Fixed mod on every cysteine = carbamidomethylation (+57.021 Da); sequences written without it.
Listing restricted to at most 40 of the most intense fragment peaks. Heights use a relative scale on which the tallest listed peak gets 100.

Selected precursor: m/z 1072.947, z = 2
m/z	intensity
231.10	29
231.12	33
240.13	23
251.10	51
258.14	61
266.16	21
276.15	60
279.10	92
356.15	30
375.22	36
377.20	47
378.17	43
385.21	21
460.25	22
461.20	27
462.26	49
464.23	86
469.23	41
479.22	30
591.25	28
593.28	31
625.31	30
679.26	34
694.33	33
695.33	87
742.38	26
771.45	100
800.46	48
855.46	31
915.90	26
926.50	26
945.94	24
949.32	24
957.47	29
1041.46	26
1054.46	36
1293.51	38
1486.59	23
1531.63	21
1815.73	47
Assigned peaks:
276.15  y2
375.22  y3
462.26  y4
625.31  y5
266.16  b2
679.26  b11^2
258.14  y2-18
1531.63  y13-64
1815.73  y15-64
385.21  b3-18
1293.51  b11-64
Putative IDs:
  KHHM[Oxidation]M[Oxidation]GETDEEYYSVEK - 0.90
Modifications: oxidation on M4 and oxidation on M5 | Chemical formula: C90H133N23O34S2 | Monoisotopic mass: 2143.8827 Da | Backbone bonds with an ion: 6 of 16 | Residues the ladder does not order: K1-H2, H3-E11, E16-K17

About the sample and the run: This sample is of Schistosoma mansoni origin. Sample details: material: male head; time: adult, 45 days after mouse infection; sex: male. Proteins were subjected to digestion with trypsin.